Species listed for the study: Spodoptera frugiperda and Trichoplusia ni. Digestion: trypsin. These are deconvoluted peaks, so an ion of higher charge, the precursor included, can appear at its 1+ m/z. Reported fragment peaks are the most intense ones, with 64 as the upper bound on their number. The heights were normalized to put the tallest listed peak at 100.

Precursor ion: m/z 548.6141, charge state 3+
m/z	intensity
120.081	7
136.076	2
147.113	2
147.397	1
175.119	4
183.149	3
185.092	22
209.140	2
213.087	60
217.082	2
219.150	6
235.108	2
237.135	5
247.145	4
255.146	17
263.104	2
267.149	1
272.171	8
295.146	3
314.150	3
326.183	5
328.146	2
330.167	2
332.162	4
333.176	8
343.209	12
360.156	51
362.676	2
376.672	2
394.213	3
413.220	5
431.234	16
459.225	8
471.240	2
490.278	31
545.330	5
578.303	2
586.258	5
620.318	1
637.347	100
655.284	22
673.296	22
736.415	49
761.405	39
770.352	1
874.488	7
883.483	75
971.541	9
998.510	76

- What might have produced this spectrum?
  #1 HVSFDSPISEIVGEK (prob. 99%)

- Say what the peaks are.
  761.405 -> y7; 655.284 -> b6-H2O; 673.296 -> b6; 971.541 -> y9; 333.176 -> y3; 874.488 -> y8; 120.081 -> imm(F); 545.330 -> y5; 586.258 -> b5; 237.135 -> b2; 578.303 -> y11-H2O²⁺; 209.140 -> a2; 147.113 -> y1; 328.146 -> b6-H2O²⁺; 376.672 -> b7-H2O²⁺; 471.240 -> b4; 770.352 -> b7

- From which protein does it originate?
  non-specific serine/threonine protein kinase (LOC113497658, A0A7E5VXX4, Trichoplusia ni), residues 462 to 476.

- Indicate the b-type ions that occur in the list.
  b2, b4, b5, b6 and b7.